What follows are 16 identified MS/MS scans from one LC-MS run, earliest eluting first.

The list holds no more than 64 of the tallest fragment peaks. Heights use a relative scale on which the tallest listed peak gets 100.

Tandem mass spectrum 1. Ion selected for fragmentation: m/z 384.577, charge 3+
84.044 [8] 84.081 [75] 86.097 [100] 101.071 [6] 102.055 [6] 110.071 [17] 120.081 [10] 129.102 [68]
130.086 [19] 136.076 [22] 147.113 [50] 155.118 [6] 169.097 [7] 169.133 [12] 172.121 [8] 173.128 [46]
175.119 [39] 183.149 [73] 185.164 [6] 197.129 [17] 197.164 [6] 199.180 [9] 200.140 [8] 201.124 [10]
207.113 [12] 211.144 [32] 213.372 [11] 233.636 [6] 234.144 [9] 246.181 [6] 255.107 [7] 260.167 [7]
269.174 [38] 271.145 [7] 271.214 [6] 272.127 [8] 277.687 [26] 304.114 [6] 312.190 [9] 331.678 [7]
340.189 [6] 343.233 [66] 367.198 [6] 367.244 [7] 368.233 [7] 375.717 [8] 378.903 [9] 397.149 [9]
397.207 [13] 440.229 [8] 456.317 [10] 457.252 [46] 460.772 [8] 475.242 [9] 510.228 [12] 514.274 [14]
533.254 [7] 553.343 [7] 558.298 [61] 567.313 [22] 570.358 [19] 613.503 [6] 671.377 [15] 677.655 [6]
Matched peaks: 84.044 imm. E-H2O; 84.081 imm. K-NH3; 86.097 imm. L/I; 102.055 imm. E; 129.102 b2^2; 130.086 y1-NH3; 147.113 y1; 172.121 y3^2; 233.636 b4-NH3^2; 246.181 y2; 340.189 b6-NH3^2; 343.233 y3; 368.233 b3-H2O; 378.903 p-NH3^3; 456.317 y4; 570.358 y5
Putative IDs: {"KKEPVNLPVK": "99%"}
Residues whose order the peaks leave open: E3-V5

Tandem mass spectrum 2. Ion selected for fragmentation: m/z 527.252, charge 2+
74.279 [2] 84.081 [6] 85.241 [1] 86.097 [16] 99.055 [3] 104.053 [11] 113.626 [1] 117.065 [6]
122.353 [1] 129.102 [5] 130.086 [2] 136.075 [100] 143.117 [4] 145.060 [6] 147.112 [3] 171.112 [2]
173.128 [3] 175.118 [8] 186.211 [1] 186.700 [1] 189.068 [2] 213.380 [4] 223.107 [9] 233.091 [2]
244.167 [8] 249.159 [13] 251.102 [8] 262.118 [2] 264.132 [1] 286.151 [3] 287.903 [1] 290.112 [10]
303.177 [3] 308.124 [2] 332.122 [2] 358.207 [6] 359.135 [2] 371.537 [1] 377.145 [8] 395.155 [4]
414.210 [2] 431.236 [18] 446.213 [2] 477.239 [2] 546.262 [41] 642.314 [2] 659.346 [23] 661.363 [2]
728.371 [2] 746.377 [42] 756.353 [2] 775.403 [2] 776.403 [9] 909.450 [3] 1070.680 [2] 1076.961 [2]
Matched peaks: 86.097 imm. L/I; 117.065 a2; 136.075 imm. Y; 145.060 b2; 175.118 y1; 223.107 SY-CO internal; 233.091 SY-H2O internal; 251.102 SY internal; 286.151 y2-NH3; 290.112 b3-H2O; 303.177 y2; 308.124 b3; 377.145 b4-H2O; 395.155 b4; 414.210 y3-NH3; 431.236 y3; 546.262 y4; 642.314 y5-NH3; 659.346 y5; 728.371 y6-H2O; 746.377 y6; 909.450 y7
Putative IDs: {"GSYSIDQQR": "99%"}
Residues whose order the peaks leave open: G1-S2

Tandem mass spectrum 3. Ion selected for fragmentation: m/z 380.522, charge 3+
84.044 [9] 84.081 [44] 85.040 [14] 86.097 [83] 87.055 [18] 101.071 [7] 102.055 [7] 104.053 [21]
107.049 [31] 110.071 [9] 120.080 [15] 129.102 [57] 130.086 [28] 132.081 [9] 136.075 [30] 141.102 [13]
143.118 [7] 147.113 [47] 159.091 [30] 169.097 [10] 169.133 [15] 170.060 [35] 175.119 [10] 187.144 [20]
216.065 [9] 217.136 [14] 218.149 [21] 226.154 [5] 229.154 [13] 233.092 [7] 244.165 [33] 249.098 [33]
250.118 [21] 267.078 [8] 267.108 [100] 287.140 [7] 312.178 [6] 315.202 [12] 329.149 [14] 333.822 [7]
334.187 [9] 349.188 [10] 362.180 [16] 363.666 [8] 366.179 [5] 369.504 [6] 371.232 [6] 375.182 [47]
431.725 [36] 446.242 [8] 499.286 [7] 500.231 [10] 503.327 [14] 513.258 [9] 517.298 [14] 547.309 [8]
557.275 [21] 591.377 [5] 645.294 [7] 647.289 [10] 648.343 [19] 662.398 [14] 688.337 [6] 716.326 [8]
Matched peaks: 84.044 imm. E-H2O; 84.081 imm. K-NH3; 86.097 imm. L/I; 87.055 a1; 102.055 imm. E; 104.053 imm. M; 129.102 y1-H2O; 130.086 y1-NH3; 136.075 imm. Y; 147.113 y1; 218.149 y2; 250.118 a2; 349.188 y3; 366.179 y6-H2O^2; 375.182 y6^2; 431.725 y7^2; 513.258 y8^2; 645.294 b5-NH3
Putative IDs: {"NYIRDEMAK": "99%"}
Protein match: Orotate phosphoribosyltransferase (pyrE, A0A1H4J9U5)
Residues: 54-62
Residues whose order the peaks leave open: R4-E6

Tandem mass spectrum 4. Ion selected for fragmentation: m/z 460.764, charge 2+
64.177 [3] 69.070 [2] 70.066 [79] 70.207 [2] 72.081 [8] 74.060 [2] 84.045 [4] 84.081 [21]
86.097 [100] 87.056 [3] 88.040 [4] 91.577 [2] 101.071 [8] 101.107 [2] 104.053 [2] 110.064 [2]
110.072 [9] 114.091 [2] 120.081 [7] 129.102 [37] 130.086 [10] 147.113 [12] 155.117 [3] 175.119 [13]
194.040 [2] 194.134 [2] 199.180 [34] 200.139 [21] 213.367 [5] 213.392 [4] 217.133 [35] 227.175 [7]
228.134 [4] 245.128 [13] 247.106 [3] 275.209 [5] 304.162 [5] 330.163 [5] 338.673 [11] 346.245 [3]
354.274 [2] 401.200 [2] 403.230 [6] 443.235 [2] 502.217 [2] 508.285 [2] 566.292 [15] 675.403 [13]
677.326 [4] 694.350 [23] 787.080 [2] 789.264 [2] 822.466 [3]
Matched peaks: 72.081 imm. V; 84.045 imm. E-H2O; 86.097 imm. L/I; 101.071 imm. Q; 175.119 y1; 199.180 a2; 227.175 b2; 304.162 y2; 338.673 y5-H2O^2; 403.230 y3; 566.292 y4; 677.326 y5-NH3; 694.350 y5
Putative IDs: {"IIQYVER": "99%"}
Residues whose order the peaks leave open: none

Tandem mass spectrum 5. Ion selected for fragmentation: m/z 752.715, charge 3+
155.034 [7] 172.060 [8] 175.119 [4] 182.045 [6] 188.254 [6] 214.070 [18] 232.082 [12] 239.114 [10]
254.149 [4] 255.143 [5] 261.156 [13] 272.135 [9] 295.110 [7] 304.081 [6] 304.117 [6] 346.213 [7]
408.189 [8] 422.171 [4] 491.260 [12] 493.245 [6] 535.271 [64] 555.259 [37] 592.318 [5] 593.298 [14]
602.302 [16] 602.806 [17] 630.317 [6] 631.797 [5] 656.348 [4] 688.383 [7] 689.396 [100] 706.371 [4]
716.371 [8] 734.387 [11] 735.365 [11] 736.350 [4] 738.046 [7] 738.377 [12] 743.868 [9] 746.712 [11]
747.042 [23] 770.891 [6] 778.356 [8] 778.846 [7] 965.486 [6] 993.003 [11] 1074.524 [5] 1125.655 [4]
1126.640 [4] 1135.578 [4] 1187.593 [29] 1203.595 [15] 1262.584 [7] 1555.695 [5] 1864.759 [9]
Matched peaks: 175.119 y1; 255.143 y2-NH3; 272.135 b2; 535.271 b9^2; 706.371 b12^2; 716.371 y7; 746.712 p-H2O^3; 747.042 p-NH3^3; 770.891 b13^2; 993.003 b18^2; 1074.524 y10; 1187.593 y11
Putative IDs: {"RDRPQSITDLQTEQATGSPR": "90%"}
Residues whose order the peaks leave open: R1-D2, R3-D9, Q11-T12, Q14-S18

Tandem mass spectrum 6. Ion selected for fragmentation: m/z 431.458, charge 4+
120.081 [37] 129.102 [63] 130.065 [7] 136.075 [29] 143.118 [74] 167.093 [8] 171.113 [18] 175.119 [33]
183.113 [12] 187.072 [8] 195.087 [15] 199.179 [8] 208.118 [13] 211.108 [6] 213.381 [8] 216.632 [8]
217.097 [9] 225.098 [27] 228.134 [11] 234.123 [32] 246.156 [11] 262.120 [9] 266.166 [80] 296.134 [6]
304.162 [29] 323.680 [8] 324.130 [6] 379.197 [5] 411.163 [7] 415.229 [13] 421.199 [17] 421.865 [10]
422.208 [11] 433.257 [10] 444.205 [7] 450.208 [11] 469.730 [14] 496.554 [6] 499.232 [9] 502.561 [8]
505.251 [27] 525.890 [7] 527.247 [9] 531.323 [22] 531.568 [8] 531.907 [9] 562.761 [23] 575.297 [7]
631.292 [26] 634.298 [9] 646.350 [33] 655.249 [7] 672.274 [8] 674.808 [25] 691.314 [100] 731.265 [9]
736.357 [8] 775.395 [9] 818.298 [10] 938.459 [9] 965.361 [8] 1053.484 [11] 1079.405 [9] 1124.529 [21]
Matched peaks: 120.081 imm. F; 136.075 imm. Y; 175.119 y1; 187.072 AD internal; 208.118 y3-NH3^2; 211.108 b2-NH3; 216.632 y3^2; 225.098 SH internal; 228.134 b2; 234.123 NF-CO internal; 262.120 NF internal; 266.166 y4^2; 296.134 SHA internal; 304.162 y2; 323.680 y5^2; 324.130 HAD internal; 379.197 y6-H2O^2; 411.163 SHAD internal; 415.229 y3-NH3; 421.199 y10^3; 450.208 y11^3; 469.730 y7^2; 499.232 y12^3; 527.247 y8^2; 531.323 y4; 562.761 y9^2; 631.292 y10^2; 646.350 y5; 674.808 y11^2; 775.395 y6; 938.459 y7; 1053.484 y8; 1124.529 y9
Putative IDs: {"INFSHADYEDVKER": "99%"}
Residues whose order the peaks leave open: I1-N2

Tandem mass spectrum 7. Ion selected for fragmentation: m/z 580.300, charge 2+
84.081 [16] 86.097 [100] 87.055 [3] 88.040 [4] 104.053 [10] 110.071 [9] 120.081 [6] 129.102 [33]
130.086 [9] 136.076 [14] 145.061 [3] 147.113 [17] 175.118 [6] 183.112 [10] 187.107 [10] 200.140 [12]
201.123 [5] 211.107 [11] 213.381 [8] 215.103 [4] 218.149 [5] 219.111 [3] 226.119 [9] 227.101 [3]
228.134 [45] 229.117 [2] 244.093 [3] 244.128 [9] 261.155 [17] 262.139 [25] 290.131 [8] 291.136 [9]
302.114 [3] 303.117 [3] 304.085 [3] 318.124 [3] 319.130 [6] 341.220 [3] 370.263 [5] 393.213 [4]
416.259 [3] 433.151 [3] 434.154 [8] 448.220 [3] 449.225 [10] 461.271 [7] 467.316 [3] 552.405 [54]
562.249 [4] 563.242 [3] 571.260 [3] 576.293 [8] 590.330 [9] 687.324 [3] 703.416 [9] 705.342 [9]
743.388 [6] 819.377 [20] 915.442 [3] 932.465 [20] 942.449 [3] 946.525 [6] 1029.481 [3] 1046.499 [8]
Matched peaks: 84.081 imm. K-NH3; 86.097 imm. L/I; 87.055 imm. N; 88.040 imm. D; 129.102 y1-H2O; 130.086 y1-NH3; 147.113 y1; 183.112 SI-H2O internal; 200.140 a2; 201.123 SI internal; 211.107 b2-NH3; 228.134 b2; 244.093 NE internal; 244.128 y2-NH3; 261.155 y2; 341.220 b3; 461.271 y4; 576.293 y5; 687.324 y6-H2O; 705.342 y6; 819.377 y7; 915.442 y8-NH3; 932.465 y8; 1029.481 y9-NH3; 1046.499 y9
Putative IDs: {"INLNEDSINK": "99%"}
Residues whose order the peaks leave open: S7-I8

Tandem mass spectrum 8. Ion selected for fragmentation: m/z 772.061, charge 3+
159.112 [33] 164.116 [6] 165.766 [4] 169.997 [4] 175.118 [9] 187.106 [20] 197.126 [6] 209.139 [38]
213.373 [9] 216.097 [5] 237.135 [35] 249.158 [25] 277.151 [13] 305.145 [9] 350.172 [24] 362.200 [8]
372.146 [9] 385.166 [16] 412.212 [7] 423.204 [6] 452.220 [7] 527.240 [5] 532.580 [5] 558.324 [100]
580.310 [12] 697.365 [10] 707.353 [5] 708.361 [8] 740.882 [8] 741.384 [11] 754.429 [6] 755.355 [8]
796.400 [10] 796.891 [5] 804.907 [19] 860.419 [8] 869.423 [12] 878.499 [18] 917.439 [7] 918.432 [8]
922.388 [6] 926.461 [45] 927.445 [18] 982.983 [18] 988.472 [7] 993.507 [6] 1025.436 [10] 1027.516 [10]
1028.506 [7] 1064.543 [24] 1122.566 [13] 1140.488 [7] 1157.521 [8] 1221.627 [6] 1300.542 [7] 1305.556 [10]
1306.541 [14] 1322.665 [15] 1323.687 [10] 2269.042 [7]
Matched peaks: 159.112 a2; 175.118 y1; 187.106 b2; 350.172 b3; 372.146 NEQ internal; 452.220 y3; 580.310 y4; 697.365 y12^2; 740.882 y13^2; 741.384 y13^2 iso1; 796.400 y14-NH3^2; 804.907 y14^2; 860.419 y15-H2O^2; 869.423 y15^2; 878.499 y7; 917.439 y16-H2O^2; 926.461 y16^2; 982.983 y17^2; 1064.543 y18^2; 1122.566 y9; 1221.627 y10; 1322.665 y11
Putative IDs: {"SVYINEQSATVEDGKIKNYR": "90%"}
Protein match: Dodecin domain-containing protein (SAMN05192540_1786, A0A1H4N053)
Residues: 37-56
Residues whose order the peaks leave open: S1-V2, E12-D13, G14-I16, N18-Y19

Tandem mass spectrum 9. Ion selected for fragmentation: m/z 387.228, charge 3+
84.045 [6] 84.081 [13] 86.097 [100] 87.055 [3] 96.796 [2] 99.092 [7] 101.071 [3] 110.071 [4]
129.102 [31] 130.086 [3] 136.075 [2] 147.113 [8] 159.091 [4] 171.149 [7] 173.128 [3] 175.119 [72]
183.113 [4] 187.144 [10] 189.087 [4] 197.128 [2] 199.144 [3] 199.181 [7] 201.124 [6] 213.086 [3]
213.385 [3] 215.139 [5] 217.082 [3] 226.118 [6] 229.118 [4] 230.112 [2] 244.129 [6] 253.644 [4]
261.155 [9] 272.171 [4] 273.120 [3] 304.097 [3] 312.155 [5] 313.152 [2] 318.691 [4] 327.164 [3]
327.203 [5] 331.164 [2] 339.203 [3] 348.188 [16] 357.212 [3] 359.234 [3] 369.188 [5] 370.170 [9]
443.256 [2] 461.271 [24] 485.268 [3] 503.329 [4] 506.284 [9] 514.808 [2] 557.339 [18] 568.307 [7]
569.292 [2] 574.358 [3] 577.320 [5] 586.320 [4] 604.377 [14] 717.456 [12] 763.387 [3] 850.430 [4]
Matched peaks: 84.045 imm. Q-NH3; 84.081 imm. K-NH3; 86.097 imm. L/I; 87.055 imm. N; 101.071 imm. Q; 129.102 y1-H2O; 130.086 y1-NH3; 147.113 y1; 173.128 LS-CO internal; 183.113 LS-H2O internal; 187.144 TL-CO internal; 197.128 TL-H2O internal; 201.124 LS internal; 215.139 TL internal; 226.118 b2-H2O; 230.112 QT internal; 244.129 b2; 261.155 y2; 331.164 y3-NH3; 339.203 b3-H2O; 348.188 y3; 357.212 b3; 443.256 y4-H2O; 461.271 y4; 485.268 b4; 568.307 b5-H2O; 569.292 b5-NH3; 574.358 y5; 586.320 b5
Putative IDs: {"DKLQTLLSNK": "99%"}
Residues whose order the peaks leave open: D1-K2

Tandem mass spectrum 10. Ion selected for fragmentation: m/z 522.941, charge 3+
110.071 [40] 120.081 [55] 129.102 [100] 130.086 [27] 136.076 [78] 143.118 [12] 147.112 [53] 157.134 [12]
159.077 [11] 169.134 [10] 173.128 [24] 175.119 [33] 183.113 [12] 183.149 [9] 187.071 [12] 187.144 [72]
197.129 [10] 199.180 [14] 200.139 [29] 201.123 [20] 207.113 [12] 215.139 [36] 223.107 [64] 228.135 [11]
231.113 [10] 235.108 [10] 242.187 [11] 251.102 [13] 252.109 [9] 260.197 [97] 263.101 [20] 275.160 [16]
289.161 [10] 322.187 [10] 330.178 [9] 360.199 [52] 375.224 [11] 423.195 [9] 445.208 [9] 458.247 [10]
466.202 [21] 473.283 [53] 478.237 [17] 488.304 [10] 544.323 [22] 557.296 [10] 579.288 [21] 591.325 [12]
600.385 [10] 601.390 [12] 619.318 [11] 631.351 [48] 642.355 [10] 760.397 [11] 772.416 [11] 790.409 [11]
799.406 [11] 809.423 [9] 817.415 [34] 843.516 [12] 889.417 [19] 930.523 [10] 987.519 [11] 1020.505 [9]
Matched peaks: 136.076 imm. Y; 175.119 y1; 187.144 a2; 197.129 b2-H2O; 215.139 b2; 228.135 GLG internal; 289.161 y2; 360.199 y3; 473.283 y4; 544.323 y5; 631.351 y6; 760.397 y7; 799.406 y8-H2O; 817.415 y8; 987.519 y10
Putative IDs: {"TITTYGLGESAIANR": "99%"}
Residues whose order the peaks leave open: T1-I2, T3-Y5, G6-L7

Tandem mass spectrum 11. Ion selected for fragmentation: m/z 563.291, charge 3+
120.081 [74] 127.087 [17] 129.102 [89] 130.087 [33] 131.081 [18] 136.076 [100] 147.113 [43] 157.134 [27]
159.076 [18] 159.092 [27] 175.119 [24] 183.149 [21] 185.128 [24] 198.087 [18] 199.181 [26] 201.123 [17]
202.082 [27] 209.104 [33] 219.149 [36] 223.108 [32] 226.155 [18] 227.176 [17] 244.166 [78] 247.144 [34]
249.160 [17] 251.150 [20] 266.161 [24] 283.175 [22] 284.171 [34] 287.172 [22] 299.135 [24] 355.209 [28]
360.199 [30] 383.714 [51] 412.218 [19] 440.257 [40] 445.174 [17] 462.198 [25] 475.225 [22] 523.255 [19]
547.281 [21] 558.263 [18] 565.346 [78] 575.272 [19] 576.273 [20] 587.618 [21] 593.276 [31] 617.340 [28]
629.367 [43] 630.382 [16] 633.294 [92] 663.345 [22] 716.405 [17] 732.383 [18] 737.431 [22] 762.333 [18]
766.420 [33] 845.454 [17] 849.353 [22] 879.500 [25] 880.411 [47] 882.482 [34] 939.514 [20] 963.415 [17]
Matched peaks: 131.081 a2; 159.076 b2; 175.119 y1; 198.087 b3-H2O; 360.199 y3; 475.225 y4; 558.263 y5-H2O; 576.273 y5; 633.294 y6; 762.333 y7; 963.415 y9
Putative IDs: {"GTGVLIALNSEGTDANR": "99%"}
Residues whose order the peaks leave open: G1-T2, G3-L8, N9-S10, A15-N16

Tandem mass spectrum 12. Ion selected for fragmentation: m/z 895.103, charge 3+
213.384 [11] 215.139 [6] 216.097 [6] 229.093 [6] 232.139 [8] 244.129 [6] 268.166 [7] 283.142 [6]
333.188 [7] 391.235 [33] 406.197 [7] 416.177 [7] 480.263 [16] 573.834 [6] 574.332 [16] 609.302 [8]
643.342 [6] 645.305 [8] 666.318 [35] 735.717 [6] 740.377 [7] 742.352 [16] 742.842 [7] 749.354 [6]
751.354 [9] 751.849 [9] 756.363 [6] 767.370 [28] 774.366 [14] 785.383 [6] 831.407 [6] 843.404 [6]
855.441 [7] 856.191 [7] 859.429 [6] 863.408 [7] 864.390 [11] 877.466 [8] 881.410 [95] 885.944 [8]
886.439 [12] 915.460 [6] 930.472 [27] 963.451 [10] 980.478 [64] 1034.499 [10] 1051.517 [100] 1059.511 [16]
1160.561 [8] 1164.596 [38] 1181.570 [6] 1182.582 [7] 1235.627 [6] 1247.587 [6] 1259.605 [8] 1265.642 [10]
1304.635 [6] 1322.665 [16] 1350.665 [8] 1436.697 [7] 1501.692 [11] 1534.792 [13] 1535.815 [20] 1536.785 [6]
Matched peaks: 215.139 TI internal; 216.097 NT internal; 232.139 y2; 244.129 DK internal; 268.166 b3-H2O; 333.188 y3; 480.263 y4; 609.302 y5; 643.342 b6; 666.318 y6; 749.354 y7-H2O; 751.354 b15-H2O^2; 751.849 b15-NH3^2; 756.363 b7-H2O; 767.370 y7; 831.407 b8; 843.404 b17-H2O^2; 863.408 y8-H2O; 864.390 y8-NH3; 881.410 y8; 930.472 b9; 963.451 y9-NH3; 980.478 y9; 1034.499 y10-NH3; 1051.517 y10; 1059.511 b10; 1160.561 b11; 1164.596 y11; 1247.587 b12; 1265.642 y12; 1322.665 y13; 1436.697 y14; 1501.692 b15-H2O
Putative IDs: {"ATIDKNMGVETSNGTLAVNTGEFTGR": "99%"}
Residues whose order the peaks leave open: A1-N6, M7-G8, G25-R26

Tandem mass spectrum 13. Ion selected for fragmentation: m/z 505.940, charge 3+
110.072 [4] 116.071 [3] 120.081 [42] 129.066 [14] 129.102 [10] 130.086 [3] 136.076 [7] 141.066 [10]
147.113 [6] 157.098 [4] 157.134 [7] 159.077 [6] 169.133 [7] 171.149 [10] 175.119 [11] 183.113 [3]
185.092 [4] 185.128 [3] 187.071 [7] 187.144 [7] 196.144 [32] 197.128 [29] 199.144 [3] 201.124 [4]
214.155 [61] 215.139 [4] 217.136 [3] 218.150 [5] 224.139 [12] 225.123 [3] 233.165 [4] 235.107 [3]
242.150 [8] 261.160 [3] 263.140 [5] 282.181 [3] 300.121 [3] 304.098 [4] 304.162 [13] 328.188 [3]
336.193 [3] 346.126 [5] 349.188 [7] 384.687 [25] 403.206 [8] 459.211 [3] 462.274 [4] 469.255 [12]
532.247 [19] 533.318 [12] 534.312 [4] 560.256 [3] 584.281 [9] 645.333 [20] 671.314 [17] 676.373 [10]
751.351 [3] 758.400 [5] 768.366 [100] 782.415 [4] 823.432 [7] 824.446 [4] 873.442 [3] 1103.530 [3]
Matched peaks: 171.149 a2; 175.119 y1; 199.144 b2; 282.181 b3-H2O; 403.206 y3; 532.247 y4; 645.333 y5; 758.400 b7; 873.442 y7; 1103.530 y9
Putative IDs: {"VVTITEDILENNR": "90%"}
Residues whose order the peaks leave open: T3-I4, T5-E6
Apparently also in the isolation window: QIPSDFFR, 2+, precursor 505.26. Ions: 242.150 b2; 469.255 y3; 584.281 y4; 671.314 y5; 768.366 y6

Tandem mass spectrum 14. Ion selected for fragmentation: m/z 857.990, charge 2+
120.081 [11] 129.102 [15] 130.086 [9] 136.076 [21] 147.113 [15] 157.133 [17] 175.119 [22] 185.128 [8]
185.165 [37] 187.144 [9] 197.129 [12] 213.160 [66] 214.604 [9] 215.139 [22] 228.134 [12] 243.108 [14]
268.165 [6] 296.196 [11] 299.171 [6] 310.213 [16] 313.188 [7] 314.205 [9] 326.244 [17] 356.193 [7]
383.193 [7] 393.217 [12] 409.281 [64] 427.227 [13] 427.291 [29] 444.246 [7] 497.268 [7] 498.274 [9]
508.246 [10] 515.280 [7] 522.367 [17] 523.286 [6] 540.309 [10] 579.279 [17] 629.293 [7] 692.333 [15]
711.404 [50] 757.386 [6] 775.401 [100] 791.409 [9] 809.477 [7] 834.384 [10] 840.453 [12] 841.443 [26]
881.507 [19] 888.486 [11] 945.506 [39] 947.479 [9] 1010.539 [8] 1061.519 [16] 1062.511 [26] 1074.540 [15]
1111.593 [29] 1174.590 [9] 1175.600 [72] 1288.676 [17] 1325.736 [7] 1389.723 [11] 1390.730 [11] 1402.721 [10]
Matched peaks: 129.102 y1-H2O; 130.086 y1-NH3; 147.113 y1; 185.165 a2; 187.144 IT-CO internal; 197.129 PV internal; 213.160 b2; 215.139 IT internal; 268.165 GIP internal; 310.213 IPV internal; 326.244 b3; 383.193 PVAD internal; 393.217 y3; 409.281 b4-H2O; 427.291 b4; 444.246 y4-CH4SO; 508.246 y4; 515.280 y5-CH4SO; 522.367 b5-H2O; 579.279 y5; 629.293 PVADM(ox)V internal; 711.404 y7-CH4SO; 757.386 y7-H2O; 775.401 y7; 809.477 b8-H2O; 881.507 y9-CH4SO; 888.486 y8; 945.506 y9; 1074.540 y10; 1111.593 y11-CH4SO; 1175.600 y11; 1288.676 y12; 1325.736 y13-CH4SO; 1389.723 y13; 1390.730 y13 iso1
Putative IDs: {"VIITITEGIPVADM(ox)VK": "99%"}
Protein match: Succinate--CoA ligase [ADP-forming] subunit alpha (sucD, A0A1H4RTW8)
Residues: 92-107
Residues whose order the peaks leave open: V1-I2, P10-V11, M14-V15

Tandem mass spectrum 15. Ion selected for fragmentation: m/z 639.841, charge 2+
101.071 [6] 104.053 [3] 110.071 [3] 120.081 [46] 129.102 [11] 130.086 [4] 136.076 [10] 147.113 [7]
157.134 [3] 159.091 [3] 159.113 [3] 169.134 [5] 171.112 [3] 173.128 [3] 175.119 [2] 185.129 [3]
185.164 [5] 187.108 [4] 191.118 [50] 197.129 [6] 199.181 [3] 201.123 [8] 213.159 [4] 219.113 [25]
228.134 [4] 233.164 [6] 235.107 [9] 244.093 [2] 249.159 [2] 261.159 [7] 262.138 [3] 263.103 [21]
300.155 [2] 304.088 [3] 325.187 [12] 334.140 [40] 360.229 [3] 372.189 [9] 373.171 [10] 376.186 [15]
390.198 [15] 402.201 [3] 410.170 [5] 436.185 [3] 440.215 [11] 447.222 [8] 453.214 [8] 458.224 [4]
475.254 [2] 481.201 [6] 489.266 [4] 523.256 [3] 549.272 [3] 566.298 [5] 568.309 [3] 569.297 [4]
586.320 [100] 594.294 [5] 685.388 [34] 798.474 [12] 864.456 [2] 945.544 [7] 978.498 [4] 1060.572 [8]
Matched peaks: 101.071 imm. Q; 120.081 imm. F; 129.102 y1-H2O; 130.086 y1-NH3; 147.113 y1; 169.134 VP-CO internal; 185.164 LV-CO internal; 191.118 a2; 197.129 VP internal; 213.159 LV internal; 219.113 b2; 228.134 VQ internal; 233.164 FL-CO internal; 235.107 FD-CO internal; 244.093 QD internal; 261.159 FL internal; 262.138 y2; 263.103 FD internal; 325.187 PVQ internal; 334.140 b3; 360.229 FLV internal; 372.189 y3-H2O; 373.171 y3-NH3; 376.186 DFL internal; 390.198 y3; 410.170 FDF internal; 440.215 PVQD internal; 475.254 DFLV internal; 489.266 y4; 523.256 FDFL internal; 566.298 a5; 568.309 y5-H2O; 569.297 y5-NH3; 586.320 y5; 594.294 b5; 685.388 y6; 798.474 y7; 945.544 y8; 1060.572 y9
Putative IDs: {"AFDFLVPVQDK": "99%"}
Residues whose order the peaks leave open: A1-F2

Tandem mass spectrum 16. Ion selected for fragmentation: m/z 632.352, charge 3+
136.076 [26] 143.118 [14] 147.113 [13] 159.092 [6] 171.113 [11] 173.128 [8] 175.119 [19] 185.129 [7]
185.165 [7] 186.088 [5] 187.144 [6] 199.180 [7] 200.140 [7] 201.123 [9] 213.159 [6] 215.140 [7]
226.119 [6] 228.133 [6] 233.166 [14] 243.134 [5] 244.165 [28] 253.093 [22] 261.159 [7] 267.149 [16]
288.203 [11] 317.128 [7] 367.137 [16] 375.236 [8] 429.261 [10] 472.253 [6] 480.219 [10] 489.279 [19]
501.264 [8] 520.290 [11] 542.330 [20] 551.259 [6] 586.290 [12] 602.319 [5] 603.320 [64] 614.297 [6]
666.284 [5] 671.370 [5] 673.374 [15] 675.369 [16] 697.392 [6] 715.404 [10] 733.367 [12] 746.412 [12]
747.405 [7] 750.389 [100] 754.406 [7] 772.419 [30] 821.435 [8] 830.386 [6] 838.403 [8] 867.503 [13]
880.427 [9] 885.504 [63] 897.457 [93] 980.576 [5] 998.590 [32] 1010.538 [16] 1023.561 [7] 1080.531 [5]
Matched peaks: 143.118 a2; 171.113 b2; 173.128 SL-CO internal; 175.119 y1; 187.144 TI-CO internal; 201.123 SL internal; 215.140 TI internal; 233.166 LF-CO internal; 261.159 LF internal; 288.203 y2; 375.236 y3; 472.253 y4-NH3; 489.279 y4; 501.264 b5; 586.290 y5-NH3; 602.319 b6; 603.320 y5; 697.392 b7-H2O; 715.404 b7; 733.367 y6-NH3; 750.389 y6; 754.406 b8-H2O; 772.419 b8; 880.427 y7-NH3; 885.504 b9; 897.457 y7; 980.576 b10-H2O; 998.590 b10; 1010.538 y8
Putative IDs: {"LGSDKTIGLLFFNNSLR": "99%"}
Residues whose order the peaks leave open: L1-G2, S3-K5
Apparently also in the isolation window: DHNIADGLDKTDYDEFMANLPK, 4+, precursor 631.29. Ions: 147.113 y1; 244.165 y2; 253.093 b2; 367.137 b3; 480.219 b4; 542.330 y5; 551.259 b5; 666.284 b6; 673.374 y6

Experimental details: The specimen is from Maribacter sp. MAR_2009_72. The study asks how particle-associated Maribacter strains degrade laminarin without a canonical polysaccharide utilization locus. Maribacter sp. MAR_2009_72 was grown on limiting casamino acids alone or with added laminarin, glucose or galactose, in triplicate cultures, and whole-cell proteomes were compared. Recorded for this sample: strain: MAR_2009_72 (DSM 29384); material: cells; medium: HaHa_100V with 0.3 g/L casamino acids; treatment: galactose; dose: 2 g/L; time: harvest at OD600 0.25. The protease used was trypsin. Spectra were recorded on Q Exactive HF using HCD fragmentation.